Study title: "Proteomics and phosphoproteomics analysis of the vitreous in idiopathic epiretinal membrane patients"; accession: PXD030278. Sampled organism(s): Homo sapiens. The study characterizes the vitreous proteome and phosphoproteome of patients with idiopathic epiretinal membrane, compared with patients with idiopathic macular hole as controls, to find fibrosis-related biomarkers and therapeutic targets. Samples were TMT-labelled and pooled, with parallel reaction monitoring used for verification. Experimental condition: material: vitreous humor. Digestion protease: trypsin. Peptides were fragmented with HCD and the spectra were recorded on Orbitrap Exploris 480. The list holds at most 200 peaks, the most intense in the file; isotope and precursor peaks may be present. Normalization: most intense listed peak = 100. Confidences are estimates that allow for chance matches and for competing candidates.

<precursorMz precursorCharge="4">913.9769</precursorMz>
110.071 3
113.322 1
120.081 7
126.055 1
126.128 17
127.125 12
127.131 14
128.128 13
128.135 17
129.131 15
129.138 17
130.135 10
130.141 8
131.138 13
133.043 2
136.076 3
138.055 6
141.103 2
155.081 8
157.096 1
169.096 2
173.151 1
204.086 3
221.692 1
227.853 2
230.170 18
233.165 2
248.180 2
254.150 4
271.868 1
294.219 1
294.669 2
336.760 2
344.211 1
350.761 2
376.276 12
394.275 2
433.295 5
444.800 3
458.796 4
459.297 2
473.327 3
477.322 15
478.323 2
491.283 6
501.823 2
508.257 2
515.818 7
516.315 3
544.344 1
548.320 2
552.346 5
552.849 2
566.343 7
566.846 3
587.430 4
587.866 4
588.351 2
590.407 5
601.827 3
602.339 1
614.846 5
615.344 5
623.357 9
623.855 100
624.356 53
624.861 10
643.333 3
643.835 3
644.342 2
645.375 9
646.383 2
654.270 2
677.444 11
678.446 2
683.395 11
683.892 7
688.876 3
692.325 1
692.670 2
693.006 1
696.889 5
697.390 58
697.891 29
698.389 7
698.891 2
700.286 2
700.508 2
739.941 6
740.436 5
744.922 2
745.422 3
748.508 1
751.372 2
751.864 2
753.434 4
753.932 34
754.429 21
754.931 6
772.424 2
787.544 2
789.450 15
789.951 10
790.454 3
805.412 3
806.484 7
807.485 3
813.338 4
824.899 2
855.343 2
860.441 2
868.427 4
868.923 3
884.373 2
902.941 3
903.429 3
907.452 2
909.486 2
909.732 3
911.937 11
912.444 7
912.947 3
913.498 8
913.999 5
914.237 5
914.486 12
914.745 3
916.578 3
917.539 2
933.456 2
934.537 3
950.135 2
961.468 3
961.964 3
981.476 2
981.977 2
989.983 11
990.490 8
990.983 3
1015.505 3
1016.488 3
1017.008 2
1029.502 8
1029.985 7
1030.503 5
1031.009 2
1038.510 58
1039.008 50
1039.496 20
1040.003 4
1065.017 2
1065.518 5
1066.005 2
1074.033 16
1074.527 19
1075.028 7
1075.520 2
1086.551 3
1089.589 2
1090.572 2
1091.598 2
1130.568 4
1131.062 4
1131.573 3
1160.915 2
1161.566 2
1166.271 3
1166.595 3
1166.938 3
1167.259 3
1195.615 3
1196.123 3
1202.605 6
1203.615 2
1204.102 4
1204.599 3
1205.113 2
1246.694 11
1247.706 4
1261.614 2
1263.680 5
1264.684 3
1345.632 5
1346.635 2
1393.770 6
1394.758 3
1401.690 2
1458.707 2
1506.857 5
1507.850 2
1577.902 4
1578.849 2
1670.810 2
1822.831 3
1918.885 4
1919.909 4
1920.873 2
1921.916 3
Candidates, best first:
* (+229.16)-K(+229.16)LSENTDFLAPGVSSFTDSNQQESITK(+229.16) with a sodium ion in place of a proton (+21.982 Da); the site is not settled	highly likely, 90%
Protein: SPARC-like protein 1 (SPARCL1, Q14515)
Protein positions: 133-159
Precursor neutral mass: 3651.878 Da
Peak labels:
- Imm-F, 120.08
- reporter ion, 126.13
- reporter ion, 127.13
- reporter ion, 127.13
- reporter ion, 128.13
- reporter ion, 128.14
- reporter ion, 129.13
- reporter ion, 129.14
- reporter ion, 130.14
- reporter ion, 130.14
- reporter ion, 131.14
- int(AP-CO), 141.10
- int(PG), 155.08
- int(GV), 157.10
- int(AP), 169.10
- intact tag, 230.17
- int(PGV), 254.15
- b_1^2, 294.22
- b_2^2, 350.76
- y_1, 376.28
- b_3^2, 394.28
- b_4^2, 458.80
- b_4^2 13C, 459.30
- y_2, 477.32
- y_2 13C, 478.32
- b_5^2, 515.82
- b_6^2, 566.34
- b_6^2 13C, 566.85
- b_1, 587.43
- y_3, 590.41
- b_7-H2O^2, 614.85
- b_7-H2O^2 13C, 615.34
- b_7^2, 623.86
- b_7^2 13C, 624.36
- b_7^2 13C2, 624.86
- y_4, 677.44
- y_4 13C, 678.45
- b_8-NH3^2, 688.88
- y_10-NH3^2, 692.33
- b_8^2, 697.39
- b_8^2 13C, 697.89
- b_8^2 13C2, 698.39
- b_8^2 13C3, 698.89
- b_2, 700.51
- b_9-H2O^2, 744.92
- b_9-NH3^2, 745.42
- y_11^2, 751.37
- b_9^2, 753.93
- b_9^2 13C, 754.43
- b_9^2 13C2, 754.93
- b_3, 787.54
- b_10^2, 789.45
- b_10^2 13C, 789.95
- b_10^2 13C2, 790.45
- y_5, 806.48
- y_5 13C, 807.49
- y_12^2, 824.90
- y_13^2, 868.43
- y_13^2 13C, 868.92
- y_14-H2O^2, 902.94
- y_14-NH3^2, 903.43
- precursor-H2O^4, 909.49
- precursor-NH3^4, 909.73
- y_14^2, 911.94
- y_14^2 13C, 912.44
- y_14^2 13C2, 912.95
- b_4, 916.58
- y_6, 934.54
- y_15^2, 961.47
- y_15^2 13C, 961.96
- y_16-NH3^2, 981.48
- y_16-NH3^2 13C, 981.98
- y_16^2, 989.98
- y_16^2 13C, 990.49
- y_16^2 13C2, 990.98
- y_17-H2O^2, 1029.50
- y_17-NH3^2, 1029.99
- y_17^2, 1038.51
- y_17^2 13C, 1039.01
- y_18-H2O^2, 1065.02
- y_18-NH3^2, 1065.52
- y_18^2, 1074.03
- y_18^2 13C, 1074.53
- y_18^2 13C2, 1075.03
- y_19^2, 1130.57
- y_19^2 13C, 1131.06
- y_19^2 13C2, 1131.57
- b_18^2, 1195.62
- b_18^2 13C, 1196.12
- y_20^2, 1204.10
- y_20^2 13C, 1204.60
- b_7, 1246.69
- b_7 13C, 1247.71
- y_21^2, 1261.61
- y_9, 1263.68
- y_9 13C, 1264.68
- b_8, 1393.77
- b_9, 1506.86
- b_9 13C, 1507.85
- b_10, 1577.90
- y_15, 1921.92